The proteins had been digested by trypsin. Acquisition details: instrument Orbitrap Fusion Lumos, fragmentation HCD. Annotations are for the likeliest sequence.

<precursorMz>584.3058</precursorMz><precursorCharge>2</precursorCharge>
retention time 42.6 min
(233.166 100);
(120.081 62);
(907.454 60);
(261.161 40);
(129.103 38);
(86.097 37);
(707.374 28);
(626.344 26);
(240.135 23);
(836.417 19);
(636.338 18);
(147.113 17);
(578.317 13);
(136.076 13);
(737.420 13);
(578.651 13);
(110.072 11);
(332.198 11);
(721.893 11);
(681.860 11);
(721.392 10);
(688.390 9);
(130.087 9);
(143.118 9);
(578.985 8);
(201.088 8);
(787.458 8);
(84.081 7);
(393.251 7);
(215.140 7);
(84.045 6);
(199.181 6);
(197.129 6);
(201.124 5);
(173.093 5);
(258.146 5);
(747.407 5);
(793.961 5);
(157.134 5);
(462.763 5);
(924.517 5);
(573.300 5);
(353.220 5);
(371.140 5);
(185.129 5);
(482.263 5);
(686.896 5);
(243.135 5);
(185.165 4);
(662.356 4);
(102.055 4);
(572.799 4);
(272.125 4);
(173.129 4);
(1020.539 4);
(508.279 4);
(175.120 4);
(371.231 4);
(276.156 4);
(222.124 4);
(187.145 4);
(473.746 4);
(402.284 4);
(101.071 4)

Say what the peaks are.
immonium E-H2O = 84.045; immonium K-NH3 = 84.081; immonium L/I = 86.097; immonium E = 102.055; immonium F = 120.081; y1-H2O = 129.103; y1-NH3 = 130.087; y1 = 147.113; LA-CO internal = 157.134; AE-CO internal = 173.093; LA internal = 185.129; AE internal = 201.088; a2 = 233.166; b2 = 261.161; AEA internal = 272.125; b3 = 332.198; y3 = 393.251; y4 = 508.279; y6 = 636.338; y7 = 707.374; y8 = 836.417; y9 = 907.454; y10 = 1020.539

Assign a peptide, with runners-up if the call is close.
FLAEAGADFVK
Confidence: 99%
Competing matches: nothing close
Looks chimeric with: EKIEPVMHVVELAEK (3+), giving b2 = 258.146; y2 = 276.156; b3 = 371.231; y6 = 688.390; y7 = 787.458; y8 = 924.517